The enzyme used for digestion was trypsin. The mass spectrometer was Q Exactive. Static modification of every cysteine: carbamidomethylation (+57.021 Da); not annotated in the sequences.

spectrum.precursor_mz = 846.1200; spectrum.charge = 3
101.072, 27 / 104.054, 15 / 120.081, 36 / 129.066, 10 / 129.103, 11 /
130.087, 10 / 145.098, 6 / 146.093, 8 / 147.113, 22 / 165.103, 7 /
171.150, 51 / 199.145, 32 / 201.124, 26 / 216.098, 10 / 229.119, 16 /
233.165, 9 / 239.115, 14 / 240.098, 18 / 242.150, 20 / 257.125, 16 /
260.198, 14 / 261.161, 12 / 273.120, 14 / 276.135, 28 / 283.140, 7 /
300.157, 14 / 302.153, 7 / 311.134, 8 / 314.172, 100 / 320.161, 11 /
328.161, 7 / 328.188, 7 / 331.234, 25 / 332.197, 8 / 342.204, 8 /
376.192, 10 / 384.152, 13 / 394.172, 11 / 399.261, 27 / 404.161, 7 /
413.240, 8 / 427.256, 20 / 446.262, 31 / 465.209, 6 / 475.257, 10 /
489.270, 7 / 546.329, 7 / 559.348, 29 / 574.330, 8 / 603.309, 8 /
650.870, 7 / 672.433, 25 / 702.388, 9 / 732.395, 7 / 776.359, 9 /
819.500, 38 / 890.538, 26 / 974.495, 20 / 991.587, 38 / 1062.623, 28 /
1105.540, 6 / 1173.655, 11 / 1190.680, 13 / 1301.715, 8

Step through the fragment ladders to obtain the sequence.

For precursor m/z 846.1200 and charge 3+: neutral mass 2535.338 Da.

The y ladder begins at 19.018 (water plus a proton) and is read from the C-terminus:
y1 147.113: +128.095 = K
y2 260.198: +113.085 = L/I
y3 331.234: +71.036 = A
y4 446.262: +115.028 = D
y5 559.348: +113.086 = L/I
y6 672.433: +113.085 = L/I
y7 819.500: +147.067 = F
y8 890.538: +71.038 = A
y9 991.587: +101.049 = T
y10 1062.623: +71.036 = A
y11 1190.680: +128.057 = Q
The last y ion falls 1345.67 short of MH+, which corresponds to a gap, not read here

Beginning at a proton (1.007), read the b ions from the N-terminus:
b2 199.145: +198.138 = a mass that would fit V + V
b3 314.172: +115.027 = D
b4 427.256: +113.084 = L/I
b5 574.330: +147.074 = F
b6 702.388: +128.058 = Q
b 974.495: +272.107 = a gap, not read here
b 1105.540: +131.045 = M

b 1105.540 plus y 1190.680 differs from the neutral mass plus two protons by 241.13 = tentatively L/I + Q, order unknown

Putting the steps together: {198.138}DLFQ{272.107}M{241.13}QATAFLLDALK. This is not a full sequence. L = Leu or Ile.

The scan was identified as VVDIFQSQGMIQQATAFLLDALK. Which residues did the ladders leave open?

198.138 Da is VV, whose residues add up to 198.137.
272.107 Da is SQG, whose residues add up to 272.112.
241.13 Da is IQ, whose residues add up to 241.143.
Whole peptide: calculated 2535.341 Da, measured 2535.338.

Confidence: 99%
Assigned peaks:
  147.11 y1+
  260.20 y2+
  331.23 y3+
  446.26 y4+
  559.35 y5+
  672.43 y6+
  819.50 y7+
  890.54 y8+
  991.59 y9+
  1062.62 y10+
  1190.68 y11+
  199.15 b2+
  314.17 b3+
  427.26 b4+
  574.33 b5+
  702.39 b6+
  974.50 b9+
  1105.54 b10+
  129.10 y1-H2O+
  130.09 y1-NH3+
  1173.66 y11-NH3+
  1301.72 y12-NH3+
  650.87 y12-H2O++
  171.15 a2+
  399.26 a4+
  546.33 a5+
  201.12 int DI-CO
  216.10 int QS
  229.12 int DI
  233.17 int IF-CO
  242.15 int IQ
  257.13 int QQ
  261.16 int IF
  273.12 int SQG
  276.14 int FQ
  300.16 int LDA
  302.15 int GMI
  320.16 int TAF
  328.16 int QQA
  328.19 int VDI
  332.20 int AFL
  342.20 int LLD
  404.16 int SQGM
  413.24 int LLDA
  475.26 int VDIF
  489.27 int FLLD
  101.07 imm Q
  104.05 imm M
  120.08 imm F